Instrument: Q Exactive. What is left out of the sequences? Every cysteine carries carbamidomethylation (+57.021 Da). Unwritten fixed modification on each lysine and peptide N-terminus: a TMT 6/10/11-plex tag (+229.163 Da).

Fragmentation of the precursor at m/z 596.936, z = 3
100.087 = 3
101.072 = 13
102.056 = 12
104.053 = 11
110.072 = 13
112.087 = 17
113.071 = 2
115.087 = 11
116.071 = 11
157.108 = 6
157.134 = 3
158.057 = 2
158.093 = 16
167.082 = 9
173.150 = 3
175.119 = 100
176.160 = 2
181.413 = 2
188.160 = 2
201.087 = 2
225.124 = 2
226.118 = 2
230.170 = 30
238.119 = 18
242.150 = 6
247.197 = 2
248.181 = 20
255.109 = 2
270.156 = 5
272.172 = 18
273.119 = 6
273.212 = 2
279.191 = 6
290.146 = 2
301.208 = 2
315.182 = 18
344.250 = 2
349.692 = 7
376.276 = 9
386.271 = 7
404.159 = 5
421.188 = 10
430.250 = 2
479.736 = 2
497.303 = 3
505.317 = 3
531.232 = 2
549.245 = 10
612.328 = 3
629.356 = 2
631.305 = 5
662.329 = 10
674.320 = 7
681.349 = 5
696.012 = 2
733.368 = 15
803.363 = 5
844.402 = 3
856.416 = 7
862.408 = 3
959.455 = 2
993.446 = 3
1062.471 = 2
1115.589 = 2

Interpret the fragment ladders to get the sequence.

Precursor m/z 596.936, charge 3+, neutral mass 1787.786 Da.

The y series goes from the C-terminus, and its starting value is water plus a proton (19.018):
y1 175.119: +156.101 = R
y2 290.146: +115.027 = D
y3 421.188: +131.042 = M
y4 549.245: +128.057 = Q
y5 662.329: +113.084 = L/I
y6 733.368: +71.039 = A
y7 862.408: +129.040 = E
y8 993.446: +131.038 = M
Gap between the last y ion and the whole peptide (MH+): 795.35 = a gap, not read here

From the N-terminus, the b series, with one proton (1.007) as its origin:
b1 386.271: +385.264 = R with the terminal +229.16
b3 629.356: +243.085 = possibly D + Q, or E + N, or G + W (order not shown)

Across the two ladders, b 629.356 to the complement of y 993.446: 167.00 = S(+79.97)

These singly charged ions give only part of the sequence: R(243.085 Da)S[+79.9663]MEALQMDR. Mass does not tell L from I, so L stands for either.

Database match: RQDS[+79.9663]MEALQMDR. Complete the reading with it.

Gap 243.085 -> QD (243.086)
The peptide's calculated mass is 1787.790 Da.

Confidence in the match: 0.99
Annotation: y1 at 175.119, intact tag at 230.170, b3²⁺ at 315.182, immonium R-NH3 at 112.087, y1-NH3 at 158.093, y6 at 733.368, immonium Q at 101.072, immonium E at 102.056, immonium M at 104.053, y4 at 549.245, y3 at 421.188, y5 at 662.329, b4-H3PO4²⁺ at 349.692, b1 at 386.271, y2-NH3 at 273.119, y1-H2O at 157.108, int. LQ at 242.150, y3-NH3 at 404.159, b3-NH3 at 612.328, y7-H2O at 844.402, y7 at 862.408, y8 at 993.446, b2-NH3 at 497.303, y9-H3PO4 at 1062.471, y4-H2O at 531.232, y2 at 290.146, b3 at 629.356, b6-H3PO4²⁺ at 479.736, int. EA at 201.087